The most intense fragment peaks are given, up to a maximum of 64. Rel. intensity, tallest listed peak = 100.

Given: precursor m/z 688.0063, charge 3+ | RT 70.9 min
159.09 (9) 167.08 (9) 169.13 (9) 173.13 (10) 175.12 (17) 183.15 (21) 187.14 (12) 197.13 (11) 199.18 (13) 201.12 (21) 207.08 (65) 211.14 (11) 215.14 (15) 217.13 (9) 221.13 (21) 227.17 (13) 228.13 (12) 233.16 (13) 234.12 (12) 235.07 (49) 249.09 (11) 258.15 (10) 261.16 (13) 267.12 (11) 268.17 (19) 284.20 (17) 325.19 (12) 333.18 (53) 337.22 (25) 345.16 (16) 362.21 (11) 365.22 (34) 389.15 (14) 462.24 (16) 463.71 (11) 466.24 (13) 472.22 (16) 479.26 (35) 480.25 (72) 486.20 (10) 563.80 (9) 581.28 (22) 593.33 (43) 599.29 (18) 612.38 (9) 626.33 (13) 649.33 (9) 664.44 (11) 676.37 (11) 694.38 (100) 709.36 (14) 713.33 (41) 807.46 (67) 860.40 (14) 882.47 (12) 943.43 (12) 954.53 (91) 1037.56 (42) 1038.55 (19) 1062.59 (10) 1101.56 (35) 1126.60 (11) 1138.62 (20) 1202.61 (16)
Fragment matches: y3 +GEK (333.18), y4 +F (480.25), y5 +L (593.33), y6 +T (694.38), y7 +L (807.46), y8 +F (954.53), y9 +M[Oxidation] (1101.56), y10 +T (1202.61), b2 +M[Oxidation]S (235.07), b4 +PG (389.15), b5 +P (486.20), b6 +I (599.29), b7 +N (713.33), b8 +F (860.40), y2-H2O (258.15), y4-H2O (462.24), y6-H2O (676.37), y9-CH4SO (1037.56), y10-CH4SO (1138.62), b6-H2O (581.28), b7-CH4SO (649.33), b9-H2O (943.43), a2 (207.08), internal PI-CO (183.15), internal LT-CO (187.14), internal LT-H2O (197.13), internal PI (211.14), internal LT (215.14), internal IN (228.13), internal FL-CO (233.16), internal TM[Oxidation] (249.09), internal FL (261.16), internal GPI (268.17), internal PIN (325.19), internal FLT (362.21), internal PGPI (365.22), internal PGPIN (479.26), internal PGPINF (626.33)
Sequence: M[Oxidation]SPGPINFTM[Oxidation]FLTLFGEK (99%)
Modifications: oxidation on M1 and oxidation on M10
Precursor error: +0.9 ppm
Matched intensity: 76%
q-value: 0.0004
Observed mass: 2060.997 Da

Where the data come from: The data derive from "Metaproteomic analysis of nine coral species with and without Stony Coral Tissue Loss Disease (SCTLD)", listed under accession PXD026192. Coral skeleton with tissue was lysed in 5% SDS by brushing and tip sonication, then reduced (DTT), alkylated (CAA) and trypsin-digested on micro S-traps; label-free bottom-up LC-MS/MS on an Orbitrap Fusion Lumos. Recorded for this sample: organism: Meandrina meandrites; material: coral nubbin (tissue with skeleton). The digest was prepared with trypsin. The peptides were measured on Orbitrap Fusion Lumos.